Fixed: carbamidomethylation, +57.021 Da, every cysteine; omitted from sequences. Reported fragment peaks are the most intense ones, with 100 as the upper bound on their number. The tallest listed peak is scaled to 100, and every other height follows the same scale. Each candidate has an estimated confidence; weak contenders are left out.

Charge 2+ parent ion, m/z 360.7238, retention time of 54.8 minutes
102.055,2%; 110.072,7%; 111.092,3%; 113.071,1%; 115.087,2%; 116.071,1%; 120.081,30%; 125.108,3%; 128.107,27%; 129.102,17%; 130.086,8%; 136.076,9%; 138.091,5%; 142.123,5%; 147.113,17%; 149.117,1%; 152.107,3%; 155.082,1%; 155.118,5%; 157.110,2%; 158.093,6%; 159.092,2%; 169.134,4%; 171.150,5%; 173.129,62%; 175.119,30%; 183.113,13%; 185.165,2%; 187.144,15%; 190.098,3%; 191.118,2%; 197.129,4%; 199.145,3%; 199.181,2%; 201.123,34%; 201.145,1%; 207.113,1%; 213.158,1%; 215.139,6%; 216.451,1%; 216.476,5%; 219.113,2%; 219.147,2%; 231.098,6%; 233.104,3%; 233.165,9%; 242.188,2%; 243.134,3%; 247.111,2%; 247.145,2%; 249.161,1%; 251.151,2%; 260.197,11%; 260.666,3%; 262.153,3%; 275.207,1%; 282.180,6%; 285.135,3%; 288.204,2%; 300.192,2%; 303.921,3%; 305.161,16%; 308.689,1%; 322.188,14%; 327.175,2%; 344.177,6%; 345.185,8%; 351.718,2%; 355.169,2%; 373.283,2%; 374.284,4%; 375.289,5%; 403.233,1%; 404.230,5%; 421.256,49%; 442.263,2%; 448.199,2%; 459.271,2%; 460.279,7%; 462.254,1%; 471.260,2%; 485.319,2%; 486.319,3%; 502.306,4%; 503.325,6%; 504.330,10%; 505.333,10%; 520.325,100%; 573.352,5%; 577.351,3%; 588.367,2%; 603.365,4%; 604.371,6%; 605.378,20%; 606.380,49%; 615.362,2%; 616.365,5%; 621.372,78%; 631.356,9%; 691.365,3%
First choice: VLAHLAP
Chance of being right: 60%
Competing matches: another sequence or form [40%]
Observed mass: 719.433 Da
Ions assigned:
mz,ion
621.372,y6
421.256,b4
605.378,b6
110.072,imm. H
282.180,y3-H2O
300.192,y3
185.165,a2
351.718,precursor-H2O^2
116.071,y1
213.158,b2

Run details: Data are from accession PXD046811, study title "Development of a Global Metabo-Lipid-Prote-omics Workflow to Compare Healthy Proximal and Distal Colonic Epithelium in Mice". Sample origin: Mus musculus. Proteins were subjected to digestion with trypsin. Acquisition: HCD on Q Exactive HF-X.